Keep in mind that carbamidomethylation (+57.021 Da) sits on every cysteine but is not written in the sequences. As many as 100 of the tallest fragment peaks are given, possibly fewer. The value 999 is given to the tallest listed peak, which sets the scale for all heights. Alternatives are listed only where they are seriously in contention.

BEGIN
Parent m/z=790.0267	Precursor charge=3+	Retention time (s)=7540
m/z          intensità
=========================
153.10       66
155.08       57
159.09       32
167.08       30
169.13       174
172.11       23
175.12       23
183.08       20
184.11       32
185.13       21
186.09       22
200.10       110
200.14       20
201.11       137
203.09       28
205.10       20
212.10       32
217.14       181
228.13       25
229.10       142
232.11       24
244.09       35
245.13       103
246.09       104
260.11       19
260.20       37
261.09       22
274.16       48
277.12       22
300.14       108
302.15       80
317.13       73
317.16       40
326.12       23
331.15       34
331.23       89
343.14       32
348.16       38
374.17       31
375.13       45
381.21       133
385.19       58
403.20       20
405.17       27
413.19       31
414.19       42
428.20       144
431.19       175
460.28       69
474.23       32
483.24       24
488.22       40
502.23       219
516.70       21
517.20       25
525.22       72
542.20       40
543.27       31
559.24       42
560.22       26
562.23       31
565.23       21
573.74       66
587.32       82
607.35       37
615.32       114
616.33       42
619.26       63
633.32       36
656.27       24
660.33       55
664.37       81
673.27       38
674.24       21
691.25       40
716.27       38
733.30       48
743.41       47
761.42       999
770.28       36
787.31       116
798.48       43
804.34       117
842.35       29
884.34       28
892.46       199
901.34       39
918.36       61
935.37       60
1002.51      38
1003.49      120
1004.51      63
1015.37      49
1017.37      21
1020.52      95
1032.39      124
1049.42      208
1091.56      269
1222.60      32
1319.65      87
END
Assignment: LMENMNAMNPMAQMPGFEALK
Reliability: 99%
PTMs: none
Elemental formula: C100H162N26O30S5
Theoretical neutral mass: 2367.0554 Da
Mass error: +1.2 ppm
Intensity explained: 77%
Cleavages seen: 17 of 20
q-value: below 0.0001
Taxon: Ruegeria pomeroyi
Stretches of unproven order: L1-M2, G16-F17, L20-K21
Peaks accounted for:
155.08	PG internal
172.11	AQ-CO internal
184.11	NP-CO internal
185.13	AL internal
186.09	NA internal
200.10	AQ internal
201.11	PM-CO internal
203.09	AM internal
205.10	GF internal
212.10	NP internal
217.14	a2
229.10	PM internal
232.11	QM-CO internal
244.09	EN internal
245.13	b2
246.09	NM internal
260.11	QM internal
260.20	y2
261.09	ME internal
277.12	FE internal
300.14	PMA internal
302.15	PGF internal
317.13	MNA internal
331.15	MAQ internal
331.23	y3
343.14	MNP internal
348.16	FEA internal
374.17	b3
375.13	MEN internal
381.21	y7²⁺
405.17	GFEA internal
428.20	PMAQ internal
431.19	PGFE internal
460.28	y4
488.22	b4
502.23	PGFEA internal
559.24	PMAQM internal
615.32	PGFEAL internal
619.26	b5
660.33	y12²⁺
664.37	y6
716.27	b6-NH3
733.30	b6
743.41	y7-H2O
761.42	y7
787.31	b7-NH3
804.34	b7
892.46	y8
918.36	b8-NH3
935.37	b8
1002.51	y9-H2O
1003.49	y9-NH3
1020.52	y9
1032.39	b9-NH3
1049.42	b9
1091.56	y10
1222.60	y11
1319.65	y12

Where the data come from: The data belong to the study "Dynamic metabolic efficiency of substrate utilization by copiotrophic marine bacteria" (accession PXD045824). Species listed for the study: Alteromonas macleodii and Ruegeria pomeroyi DSS-3. Peptides were produced with trypsin as the protease. MS used: Orbitrap Fusion.